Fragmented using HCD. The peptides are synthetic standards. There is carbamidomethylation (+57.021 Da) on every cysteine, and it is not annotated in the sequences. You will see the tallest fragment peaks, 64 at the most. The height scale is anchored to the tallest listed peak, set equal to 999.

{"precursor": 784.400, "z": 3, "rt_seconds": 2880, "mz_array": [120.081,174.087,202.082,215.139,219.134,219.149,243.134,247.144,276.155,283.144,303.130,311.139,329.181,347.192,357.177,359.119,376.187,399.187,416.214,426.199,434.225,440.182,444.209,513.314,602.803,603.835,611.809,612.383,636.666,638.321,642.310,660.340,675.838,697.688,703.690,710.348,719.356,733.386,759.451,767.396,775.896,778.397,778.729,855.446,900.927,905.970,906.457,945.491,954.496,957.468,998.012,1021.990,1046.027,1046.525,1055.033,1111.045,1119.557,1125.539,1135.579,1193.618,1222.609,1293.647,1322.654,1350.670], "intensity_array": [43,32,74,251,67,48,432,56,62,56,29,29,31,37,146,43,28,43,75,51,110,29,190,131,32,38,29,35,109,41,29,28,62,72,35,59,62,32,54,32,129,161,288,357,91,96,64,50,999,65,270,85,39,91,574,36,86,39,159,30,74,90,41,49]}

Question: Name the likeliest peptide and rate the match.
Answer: IENSPTPFCVGDKFFVPLQR (99%)

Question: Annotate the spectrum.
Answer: 954.496: y16++, 1055.033: y18++, 243.134: b2, 855.446: y14++, 778.729: precursor-NH3+++, 998.012: y17++, 215.139: a2, 444.209: b4, 778.397: precursor-H2O+++, 357.177: b3, 513.314: y4, 905.970: y15++, 1046.525: y18-NH3++, 1119.557: y19++, 416.214: a4, 202.082: internal NS, 247.144: internal FV, 759.451: y6, 426.199: b4-H2O, 945.491: y16-H2O++, 219.149: internal FV-CO, 120.081: Imm-F, 1046.027: y18-H2O++, 603.835: y10++, 1111.045: y19-NH3++, 612.383: y5, 703.690: y18+++, 174.087: internal NS-CO, 733.386: y12++, 329.181: a3, 642.310: b6